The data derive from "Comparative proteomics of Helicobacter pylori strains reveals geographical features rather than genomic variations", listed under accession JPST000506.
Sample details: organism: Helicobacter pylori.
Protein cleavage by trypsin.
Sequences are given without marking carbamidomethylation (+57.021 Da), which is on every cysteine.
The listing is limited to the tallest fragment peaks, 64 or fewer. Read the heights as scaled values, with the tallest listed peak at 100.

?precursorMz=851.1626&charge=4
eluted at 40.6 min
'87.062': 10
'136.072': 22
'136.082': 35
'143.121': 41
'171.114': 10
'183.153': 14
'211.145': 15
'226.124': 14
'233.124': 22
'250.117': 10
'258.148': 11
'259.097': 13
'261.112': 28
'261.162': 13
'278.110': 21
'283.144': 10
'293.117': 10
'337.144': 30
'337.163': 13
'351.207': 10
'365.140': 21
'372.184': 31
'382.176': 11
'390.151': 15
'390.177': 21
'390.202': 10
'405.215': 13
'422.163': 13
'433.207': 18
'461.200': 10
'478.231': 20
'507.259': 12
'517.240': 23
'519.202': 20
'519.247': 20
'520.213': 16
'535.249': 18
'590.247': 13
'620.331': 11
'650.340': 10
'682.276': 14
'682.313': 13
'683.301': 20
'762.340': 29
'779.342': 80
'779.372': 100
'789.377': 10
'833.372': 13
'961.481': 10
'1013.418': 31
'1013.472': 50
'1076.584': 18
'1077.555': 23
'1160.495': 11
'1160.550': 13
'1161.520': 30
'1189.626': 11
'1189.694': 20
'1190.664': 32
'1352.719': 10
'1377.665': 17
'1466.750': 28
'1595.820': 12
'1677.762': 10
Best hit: GISGGYLPLSALLTHNEIYNQFYAPYEENK
How sure: probable
Calculated mass: 3400.6616 Da
Mass error: -11.8 ppm
Explained intensity: 36%
Bond coverage: 12 of 29
Source protein: Adenosylmethionine-8-amino-7-oxononanoate aminotransferase (bioA, O25627)
Stretches of unproven order: G1-I2, P8-Q21, Y23-A24, N29-K30
Matched peaks:
a2 143.121
b2 171.114
b3 258.148
y2 261.162
b5 372.184
y6^2 390.177
y3 390.202
internal-YEE 422.163
a6 507.259
b6-H2O 517.240
y4 519.247
b6 535.249
y5 682.313
y6-NH3 762.340
y6 779.372
y7-NH3 833.372
y8 1013.472
y9 1160.550
y23^2 1377.665